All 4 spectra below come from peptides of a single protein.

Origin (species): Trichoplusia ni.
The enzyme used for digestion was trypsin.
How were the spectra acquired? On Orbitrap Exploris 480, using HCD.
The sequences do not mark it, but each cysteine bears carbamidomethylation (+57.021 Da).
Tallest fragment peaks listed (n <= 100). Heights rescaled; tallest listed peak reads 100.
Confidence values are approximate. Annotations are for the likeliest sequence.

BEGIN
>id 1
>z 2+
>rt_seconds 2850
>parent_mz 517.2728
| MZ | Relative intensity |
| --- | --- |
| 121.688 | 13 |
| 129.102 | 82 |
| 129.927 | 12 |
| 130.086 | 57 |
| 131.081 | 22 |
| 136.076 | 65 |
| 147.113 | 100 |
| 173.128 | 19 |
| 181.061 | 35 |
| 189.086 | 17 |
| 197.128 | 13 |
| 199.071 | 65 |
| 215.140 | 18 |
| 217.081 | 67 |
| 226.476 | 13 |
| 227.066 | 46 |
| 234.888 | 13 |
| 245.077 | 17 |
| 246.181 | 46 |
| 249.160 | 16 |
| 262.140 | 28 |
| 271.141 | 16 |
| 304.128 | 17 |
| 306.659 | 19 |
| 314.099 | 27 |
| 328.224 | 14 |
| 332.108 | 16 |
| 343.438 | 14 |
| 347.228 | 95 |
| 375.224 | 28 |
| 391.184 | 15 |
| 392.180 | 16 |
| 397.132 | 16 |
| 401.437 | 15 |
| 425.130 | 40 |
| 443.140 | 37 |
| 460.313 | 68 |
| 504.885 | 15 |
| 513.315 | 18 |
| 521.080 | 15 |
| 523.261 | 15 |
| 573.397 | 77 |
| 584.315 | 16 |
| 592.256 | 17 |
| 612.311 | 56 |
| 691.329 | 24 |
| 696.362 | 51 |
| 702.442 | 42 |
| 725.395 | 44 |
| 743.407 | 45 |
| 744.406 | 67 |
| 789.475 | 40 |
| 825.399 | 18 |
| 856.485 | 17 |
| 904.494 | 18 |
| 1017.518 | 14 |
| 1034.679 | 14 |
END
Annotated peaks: 147.113: y1, 246.181: y2, 347.228: y3, 460.313: y4, 573.397: y5, 702.442: y6, 789.475: y7, 904.494: y8, 245.077: b2, 332.108: b3, 129.102: y1-H2O, 130.086: y1-NH3, 227.066: b2-H2O, 314.099: b3-H2O, 443.140: b4-H2O, 217.081: a2, 197.128: internal-IT-H2O, 215.140: internal-IT, 328.224: internal-IIT
Top hit: EDSEIITVK, probability 99%

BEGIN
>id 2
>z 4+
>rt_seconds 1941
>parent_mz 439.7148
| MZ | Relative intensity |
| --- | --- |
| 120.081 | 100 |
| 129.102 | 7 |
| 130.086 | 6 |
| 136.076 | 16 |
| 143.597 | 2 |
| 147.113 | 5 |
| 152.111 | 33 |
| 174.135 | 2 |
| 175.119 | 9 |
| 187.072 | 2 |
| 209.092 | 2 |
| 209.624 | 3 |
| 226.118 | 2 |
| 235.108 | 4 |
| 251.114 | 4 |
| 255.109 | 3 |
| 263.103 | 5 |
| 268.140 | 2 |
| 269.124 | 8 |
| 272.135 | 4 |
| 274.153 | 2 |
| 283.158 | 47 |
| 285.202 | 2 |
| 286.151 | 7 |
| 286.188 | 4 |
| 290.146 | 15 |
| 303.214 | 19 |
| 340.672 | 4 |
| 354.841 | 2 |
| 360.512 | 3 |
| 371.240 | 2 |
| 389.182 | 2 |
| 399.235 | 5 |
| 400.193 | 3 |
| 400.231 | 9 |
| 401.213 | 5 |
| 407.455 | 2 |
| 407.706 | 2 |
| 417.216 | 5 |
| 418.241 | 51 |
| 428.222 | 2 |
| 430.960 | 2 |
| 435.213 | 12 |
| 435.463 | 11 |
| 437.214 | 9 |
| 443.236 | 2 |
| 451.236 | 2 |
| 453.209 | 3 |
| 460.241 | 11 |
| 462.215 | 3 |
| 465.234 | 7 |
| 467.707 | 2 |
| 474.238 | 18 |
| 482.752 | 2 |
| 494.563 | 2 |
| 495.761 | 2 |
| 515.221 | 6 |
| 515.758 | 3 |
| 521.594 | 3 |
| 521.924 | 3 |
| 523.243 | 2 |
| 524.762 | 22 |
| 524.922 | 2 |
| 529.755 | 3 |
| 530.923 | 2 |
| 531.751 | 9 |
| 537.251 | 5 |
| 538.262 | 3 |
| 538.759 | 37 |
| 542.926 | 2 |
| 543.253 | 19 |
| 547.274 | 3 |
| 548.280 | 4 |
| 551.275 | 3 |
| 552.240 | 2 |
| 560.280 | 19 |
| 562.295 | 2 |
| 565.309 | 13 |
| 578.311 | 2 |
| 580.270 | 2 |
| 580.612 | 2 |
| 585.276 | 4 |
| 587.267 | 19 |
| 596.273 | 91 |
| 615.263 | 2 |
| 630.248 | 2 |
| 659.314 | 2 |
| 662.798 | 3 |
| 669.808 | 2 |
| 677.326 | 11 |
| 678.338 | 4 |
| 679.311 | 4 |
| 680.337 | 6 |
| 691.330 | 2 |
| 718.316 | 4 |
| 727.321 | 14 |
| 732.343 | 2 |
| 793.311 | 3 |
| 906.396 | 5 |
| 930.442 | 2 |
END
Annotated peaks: 147.113: y1, 303.214: y2, 152.111: y2++, 418.241: y3, 209.624: y3++, 565.309: y4, 283.158: y4++, 680.337: y5, 340.672: y5++, 462.215: y8++, 360.512: y9+++, 679.311: y11++, 453.209: y11+++, 407.455: y13++++, 286.151: b2, 399.235: b3, 562.295: b4, 677.326: b5, 417.216: b6++, 474.238: b8++, 538.759: b9++, 596.273: b10++, 669.808: b11++, 727.321: b12++, 537.251: b13+++, 129.102: y1-H2O, 130.086: y1-NH3, 285.202: y2-H2O, 286.188: y2-NH3, 143.597: y2-NH3++, 400.231: y3-H2O, 401.213: y3-NH3, 548.280: y4-NH3, 274.153: y4-H2O++, 906.396: y8-NH3, 531.751: y9-NH3++, 268.140: b2-H2O, 269.124: b2-NH3, 659.314: b5-H2O, 437.214: b7-NH3++, 930.442: b8-NH3, 465.234: b8-H2O++, 529.755: b9-H2O++, 587.267: b10-H2O++, 718.316: b12-H2O++, 371.240: a3, 435.213: precursor-H2O++++, 435.463: precursor-NH3++++, 187.072: internal-GE, 235.108: internal-DF-CO, 263.103: internal-DF, 272.135: internal-DR, 400.193: internal-RGGE, 120.081: immonium F, 136.076: immonium Y, 407.706: y13++++ isotope
Top hit: ERIYDRGGEDFDRK, probability 99%

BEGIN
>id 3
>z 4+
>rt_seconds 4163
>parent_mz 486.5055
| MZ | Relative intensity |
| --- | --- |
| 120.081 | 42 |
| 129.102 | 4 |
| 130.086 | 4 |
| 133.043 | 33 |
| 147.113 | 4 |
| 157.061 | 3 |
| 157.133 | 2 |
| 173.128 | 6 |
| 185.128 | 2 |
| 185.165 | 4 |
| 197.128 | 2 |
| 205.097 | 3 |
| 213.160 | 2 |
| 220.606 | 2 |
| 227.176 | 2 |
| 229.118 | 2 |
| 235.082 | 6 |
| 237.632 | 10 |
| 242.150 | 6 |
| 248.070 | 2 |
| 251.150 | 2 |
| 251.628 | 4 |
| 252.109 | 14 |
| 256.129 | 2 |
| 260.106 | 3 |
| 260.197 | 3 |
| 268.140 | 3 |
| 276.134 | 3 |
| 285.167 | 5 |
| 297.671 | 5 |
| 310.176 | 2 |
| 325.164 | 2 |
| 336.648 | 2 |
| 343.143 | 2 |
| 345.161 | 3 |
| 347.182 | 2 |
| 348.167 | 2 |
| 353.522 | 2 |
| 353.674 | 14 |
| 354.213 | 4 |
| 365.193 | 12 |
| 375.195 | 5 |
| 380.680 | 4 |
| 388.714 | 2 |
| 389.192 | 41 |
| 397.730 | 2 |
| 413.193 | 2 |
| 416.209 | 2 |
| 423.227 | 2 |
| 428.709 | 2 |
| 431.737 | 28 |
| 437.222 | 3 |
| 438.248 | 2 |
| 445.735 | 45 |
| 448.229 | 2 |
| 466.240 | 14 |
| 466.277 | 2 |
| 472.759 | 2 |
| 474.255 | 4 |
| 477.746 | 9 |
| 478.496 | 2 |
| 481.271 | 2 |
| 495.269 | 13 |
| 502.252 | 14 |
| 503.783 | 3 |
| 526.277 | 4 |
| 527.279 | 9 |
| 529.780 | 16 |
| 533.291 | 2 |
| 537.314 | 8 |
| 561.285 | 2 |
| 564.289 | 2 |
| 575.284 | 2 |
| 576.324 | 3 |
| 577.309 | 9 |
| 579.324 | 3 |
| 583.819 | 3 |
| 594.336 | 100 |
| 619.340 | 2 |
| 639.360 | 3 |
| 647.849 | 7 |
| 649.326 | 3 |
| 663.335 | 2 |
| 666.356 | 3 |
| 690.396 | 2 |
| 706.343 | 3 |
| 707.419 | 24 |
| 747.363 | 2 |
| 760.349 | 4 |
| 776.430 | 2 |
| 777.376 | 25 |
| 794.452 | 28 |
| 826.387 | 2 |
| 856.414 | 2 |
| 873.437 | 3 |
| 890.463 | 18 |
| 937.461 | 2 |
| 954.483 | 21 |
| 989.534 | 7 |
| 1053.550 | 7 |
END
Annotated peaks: 147.113: y1, 310.176: y2, 466.277: y3, 537.314: y4, 594.336: y5, 297.671: y5++, 707.419: y6, 354.213: y6++, 794.452: y7, 397.730: y7++, 954.483: y8, 477.746: y8++, 1053.550: y9, 527.279: y9++, 583.819: y10++, 619.340: y11++, 647.849: y12++, 252.109: b2, 365.193: b3, 502.252: b4, 251.628: b4++, 649.326: b5, 325.164: b5++, 706.343: b6, 353.674: b6++, 777.376: b7, 389.192: b7++, 890.463: b8, 445.735: b8++, 989.534: b9, 495.269: b9++, 575.284: b10++, 129.102: y1-H2O, 130.086: y1-NH3, 577.309: y5-NH3, 690.396: y6-NH3, 937.461: y8-NH3, 235.082: b2-NH3, 347.182: b3-H2O, 348.167: b3-NH3, 345.161: b6-NH3++, 760.349: b7-NH3, 380.680: b7-NH3++, 873.437: b8-NH3, 437.222: b8-NH3++, 474.255: a4, 157.133: internal-AI-CO, 185.128: internal-AI, 185.165: internal-IV-CO, 205.097: internal-FG, 213.160: internal-IV, 242.150: internal-GAI, 248.070: internal-CS, 251.150: internal-HL, 260.106: internal-VC, 276.134: internal-FGA, 285.167: internal-GAR, 413.193: internal-HFGA, 448.229: internal-GARY, 120.081: immonium F, 133.043: immonium C(cam)
Top hit: NHLHFGAIVCSLGARYK, probability 99%

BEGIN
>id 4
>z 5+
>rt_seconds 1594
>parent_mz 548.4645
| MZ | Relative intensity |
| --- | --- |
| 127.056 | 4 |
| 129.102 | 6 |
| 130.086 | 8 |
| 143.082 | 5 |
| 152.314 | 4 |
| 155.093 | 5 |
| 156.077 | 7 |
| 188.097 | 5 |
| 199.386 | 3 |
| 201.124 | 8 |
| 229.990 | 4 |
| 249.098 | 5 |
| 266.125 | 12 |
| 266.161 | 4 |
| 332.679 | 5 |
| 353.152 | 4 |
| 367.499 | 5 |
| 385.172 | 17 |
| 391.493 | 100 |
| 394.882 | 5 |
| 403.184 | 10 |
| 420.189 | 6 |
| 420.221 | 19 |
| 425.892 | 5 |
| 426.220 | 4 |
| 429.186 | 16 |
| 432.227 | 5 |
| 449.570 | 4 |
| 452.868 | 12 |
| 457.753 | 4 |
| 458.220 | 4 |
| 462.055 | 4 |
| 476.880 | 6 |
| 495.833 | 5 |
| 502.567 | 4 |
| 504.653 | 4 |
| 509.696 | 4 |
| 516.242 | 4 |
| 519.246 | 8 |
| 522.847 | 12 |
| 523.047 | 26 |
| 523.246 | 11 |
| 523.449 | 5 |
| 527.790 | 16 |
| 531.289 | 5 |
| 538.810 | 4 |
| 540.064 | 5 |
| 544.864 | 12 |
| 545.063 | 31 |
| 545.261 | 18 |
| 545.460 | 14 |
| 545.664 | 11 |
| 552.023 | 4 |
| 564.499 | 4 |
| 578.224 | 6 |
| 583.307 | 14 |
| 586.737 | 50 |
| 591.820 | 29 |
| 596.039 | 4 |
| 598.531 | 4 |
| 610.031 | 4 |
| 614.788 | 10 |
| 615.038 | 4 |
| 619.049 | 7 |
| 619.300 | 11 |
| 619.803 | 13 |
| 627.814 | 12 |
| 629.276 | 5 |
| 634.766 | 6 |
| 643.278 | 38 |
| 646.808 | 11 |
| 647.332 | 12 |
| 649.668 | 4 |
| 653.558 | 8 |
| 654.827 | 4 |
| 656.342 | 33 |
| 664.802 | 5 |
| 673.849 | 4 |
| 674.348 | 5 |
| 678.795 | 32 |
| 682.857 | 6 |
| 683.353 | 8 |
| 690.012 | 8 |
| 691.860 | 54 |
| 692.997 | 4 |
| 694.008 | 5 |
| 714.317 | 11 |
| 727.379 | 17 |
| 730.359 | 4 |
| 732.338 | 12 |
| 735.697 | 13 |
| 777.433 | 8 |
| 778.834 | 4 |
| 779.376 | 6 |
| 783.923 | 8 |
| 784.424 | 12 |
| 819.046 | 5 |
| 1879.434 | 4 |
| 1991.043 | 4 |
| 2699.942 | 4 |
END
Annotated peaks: 527.790: y8++, 591.820: y9++, 394.882: y9+++, 656.342: y10++, 691.860: y11++, 727.379: y12++, 783.923: y13++, 690.012: y17+++, 735.697: y18+++, 779.376: y19+++, 266.125: b2, 403.184: b3, 353.152: b8+++, 586.737: b9++, 391.493: b9+++, 643.278: b10++, 429.186: b10+++, 678.795: b11++, 452.868: b11+++, 714.317: b12++, 778.834: b13++, 819.046: b20+++, 129.102: y1-H2O, 130.086: y1-NH3, 266.161: y2-H2O, 583.307: y9-NH3++, 647.332: y10-H2O++, 682.857: y11-H2O++, 683.353: y11-NH3++, 249.098: b2-NH3, 385.172: b3-H2O, 578.224: b9-NH3++, 634.766: b10-NH3++, 544.864: precursor-H2O^5, 545.063: precursor-NH3^5, 143.082: internal-AA, 545.261: precursor-NH3^5 isotope, 545.460: precursor-NH3^5 2nd isotope, 545.664: precursor-NH3^5 3rd isotope, 784.424: y13++ isotope
Top hit: HQHMHDRDDLAAEQSERELRHK, probability 99%

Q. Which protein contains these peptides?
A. FACT complex subunit (LOC113504542, A0A7E5WQQ8).

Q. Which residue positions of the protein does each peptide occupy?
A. EDSEIITVK (180-188), NHLHFGAIVCSLGARYK (268-284), HQHMHDRDDLAAEQSERELRHK (760-781), ERIYDRGGEDFDRK (1009-1022).

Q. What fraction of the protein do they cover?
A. 5%, that is 62 of 1137 residues.